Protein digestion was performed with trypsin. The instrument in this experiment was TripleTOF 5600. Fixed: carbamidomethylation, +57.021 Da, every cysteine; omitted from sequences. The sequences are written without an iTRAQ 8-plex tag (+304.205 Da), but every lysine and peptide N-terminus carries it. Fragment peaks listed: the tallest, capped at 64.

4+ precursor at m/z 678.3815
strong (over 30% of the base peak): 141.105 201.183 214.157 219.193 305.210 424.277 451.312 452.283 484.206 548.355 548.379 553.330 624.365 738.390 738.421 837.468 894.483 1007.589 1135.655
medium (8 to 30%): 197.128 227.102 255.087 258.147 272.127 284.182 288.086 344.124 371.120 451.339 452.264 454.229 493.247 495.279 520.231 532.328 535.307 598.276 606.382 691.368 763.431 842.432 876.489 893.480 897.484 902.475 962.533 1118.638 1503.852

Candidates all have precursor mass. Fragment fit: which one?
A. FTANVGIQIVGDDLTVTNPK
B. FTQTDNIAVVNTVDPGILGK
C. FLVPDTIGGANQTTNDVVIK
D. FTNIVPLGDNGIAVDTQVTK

Candidate A. b and y ions that find a matching peak: 10 for A, 3 for B, 2 for C and 3 for D.

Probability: 99%
Labelled peaks: 272.127 = int VGD, 288.086 = int GDD, 451.312 = y1, 452.283 = b1, 548.379 = y2, 553.330 = b2, 624.365 = b3, 738.421 = b4, 837.468 = b5, 876.489 = b6-H2O, 894.483 = b6, 1007.589 = b7, 1135.655 = b8